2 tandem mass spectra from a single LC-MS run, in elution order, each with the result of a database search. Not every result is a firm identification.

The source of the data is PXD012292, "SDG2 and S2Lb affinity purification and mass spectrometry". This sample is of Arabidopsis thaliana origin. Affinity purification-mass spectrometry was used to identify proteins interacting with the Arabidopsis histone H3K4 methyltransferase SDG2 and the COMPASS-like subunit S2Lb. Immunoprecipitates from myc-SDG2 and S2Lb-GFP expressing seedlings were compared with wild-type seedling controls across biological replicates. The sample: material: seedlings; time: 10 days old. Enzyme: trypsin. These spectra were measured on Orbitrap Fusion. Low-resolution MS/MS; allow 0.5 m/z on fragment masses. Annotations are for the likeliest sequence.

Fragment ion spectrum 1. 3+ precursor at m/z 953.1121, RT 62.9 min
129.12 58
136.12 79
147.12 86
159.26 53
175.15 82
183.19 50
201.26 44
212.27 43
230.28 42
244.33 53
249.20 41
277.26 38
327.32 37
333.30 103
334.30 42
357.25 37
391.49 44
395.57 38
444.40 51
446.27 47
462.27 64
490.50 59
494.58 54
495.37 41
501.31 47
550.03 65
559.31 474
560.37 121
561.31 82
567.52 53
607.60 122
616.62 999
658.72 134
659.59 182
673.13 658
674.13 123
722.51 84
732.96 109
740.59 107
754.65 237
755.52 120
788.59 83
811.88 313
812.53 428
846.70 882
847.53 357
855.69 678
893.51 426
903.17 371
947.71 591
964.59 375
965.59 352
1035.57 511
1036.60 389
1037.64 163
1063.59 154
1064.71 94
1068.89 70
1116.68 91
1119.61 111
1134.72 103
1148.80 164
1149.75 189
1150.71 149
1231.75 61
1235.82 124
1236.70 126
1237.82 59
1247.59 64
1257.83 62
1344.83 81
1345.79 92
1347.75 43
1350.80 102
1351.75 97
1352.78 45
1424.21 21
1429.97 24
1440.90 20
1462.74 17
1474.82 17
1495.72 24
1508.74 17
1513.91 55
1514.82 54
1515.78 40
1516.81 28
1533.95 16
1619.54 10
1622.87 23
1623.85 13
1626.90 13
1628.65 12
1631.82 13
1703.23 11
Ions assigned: y1 = 147.12; y2 = 333.30; y3 = 462.27; y4 = 559.31; y5 = 722.51; y7 = 893.51; y8 = 964.59; y9 = 1035.57; y10 = 1148.80; y11 = 1235.82; y12 = 1350.80; y13 = 1513.91; y14 = 1626.90; b2 = 183.19; b11 = 1116.68; b12 = 1231.75; b12(2+) = 616.62; b13 = 1344.83; b13(2+) = 673.13; b14(2+) = 754.65; b15 = 1622.87; b15(2+) = 811.88; b16(2+) = 855.69; b18(2+) = 947.71; b21(2+) = 1068.89; y1-18 = 129.12; y13-18 = 1495.72; b16-18(2+) = 846.70; b17-18(2+) = 903.17; a3 = 212.27; a8 = 788.59; immonium Y = 136.12; immonium W = 159.26; y4 isotope = 560.37; y9 isotope = 1036.60; y12 isotope = 1351.75; y13 isotope = 1514.82; b15 isotope = 1623.85
Peptide candidates:
- (+26)-VGGTNHSHATQDLYDSIAAGNYPEWK (0.40)
- other (0.60)
Neutral mass: 2856.314 Da

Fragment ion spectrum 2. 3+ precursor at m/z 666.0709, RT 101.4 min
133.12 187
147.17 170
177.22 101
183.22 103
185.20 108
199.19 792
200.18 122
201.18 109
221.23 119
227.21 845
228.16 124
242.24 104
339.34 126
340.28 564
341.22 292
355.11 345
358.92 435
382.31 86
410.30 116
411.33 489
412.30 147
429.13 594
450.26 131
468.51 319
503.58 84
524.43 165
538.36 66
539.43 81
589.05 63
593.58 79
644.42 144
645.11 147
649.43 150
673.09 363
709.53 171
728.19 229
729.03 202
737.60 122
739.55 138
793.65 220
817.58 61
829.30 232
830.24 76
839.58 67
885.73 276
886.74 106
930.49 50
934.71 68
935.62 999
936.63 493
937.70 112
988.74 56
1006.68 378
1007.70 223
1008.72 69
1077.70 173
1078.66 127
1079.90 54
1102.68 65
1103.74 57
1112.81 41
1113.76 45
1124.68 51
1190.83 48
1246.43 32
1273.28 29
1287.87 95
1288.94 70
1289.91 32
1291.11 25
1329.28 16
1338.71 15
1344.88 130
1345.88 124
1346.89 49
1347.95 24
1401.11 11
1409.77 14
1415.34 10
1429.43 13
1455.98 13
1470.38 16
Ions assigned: y1 = 147.17; y6 = 739.55; y8 = 935.62; y8(2+) = 468.51; y9 = 1006.68; y10 = 1077.70; y10(2+) = 539.43; y11 = 1190.83; y12 = 1287.87; y12(2+) = 644.42; y13 = 1344.88; y13(2+) = 673.09; y15(2+) = 793.65; y16(2+) = 829.30; y17(2+) = 885.73; b2 = 227.21; b3 = 340.28; b4 = 411.33; b5 = 524.43; b7 = 709.53; y9-18 = 988.74; y14-18(2+) = 728.19; a2 = 199.19; b4 isotope = 412.30; y8 isotope = 936.63; y9 isotope = 1007.70; y10 isotope = 1078.66; y12 isotope = 1288.94; y13 isotope = 1345.88
Peptide candidates:
- (+26)-SLLALQGPLAAPVLQHLTK (0.85)
- other (0.15)
Calculated mass: 1995.1881 Da
Error: +1.4 ppm
Explained intensity: 61%
Cleavages seen: 12 of 18
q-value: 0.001
Neutral mass: 1995.191 Da